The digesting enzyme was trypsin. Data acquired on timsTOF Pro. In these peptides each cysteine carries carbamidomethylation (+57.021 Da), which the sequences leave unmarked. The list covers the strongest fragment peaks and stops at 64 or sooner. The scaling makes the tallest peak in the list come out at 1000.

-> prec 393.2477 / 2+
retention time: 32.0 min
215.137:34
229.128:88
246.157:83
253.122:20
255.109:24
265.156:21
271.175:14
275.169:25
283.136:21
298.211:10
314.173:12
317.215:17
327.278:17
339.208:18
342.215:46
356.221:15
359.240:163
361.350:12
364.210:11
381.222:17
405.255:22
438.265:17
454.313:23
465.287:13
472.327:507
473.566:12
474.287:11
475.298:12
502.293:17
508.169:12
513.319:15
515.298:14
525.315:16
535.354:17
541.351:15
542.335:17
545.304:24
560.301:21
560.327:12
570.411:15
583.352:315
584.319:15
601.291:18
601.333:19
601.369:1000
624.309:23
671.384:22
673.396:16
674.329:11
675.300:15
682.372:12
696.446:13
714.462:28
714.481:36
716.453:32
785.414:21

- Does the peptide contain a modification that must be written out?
  No, there is none to report.

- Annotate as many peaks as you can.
  m/z 246.157: y2 +AR
m/z 359.240: y3 +L
m/z 472.327: y4 +I
m/z 601.369: y5 +E
m/z 714.462: y6 +L
m/z 314.173: b3 +ALE
m/z 229.128: y2-NH3
m/z 342.215: y3-NH3
m/z 454.313: y4-H2O
m/z 583.352: y5-H2O
m/z 696.446: y6-H2O
m/z 356.221: LEI internal

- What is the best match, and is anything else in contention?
  ALEILAR, 0.95

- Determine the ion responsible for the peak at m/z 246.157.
  The m/z 246.157 peak is y2, meaning the last 2 residues (AR), charge 1+.

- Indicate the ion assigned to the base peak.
  The peak at m/z 601.369 is assigned to y5, which represents the last 5 residues (EILAR), charge 1+.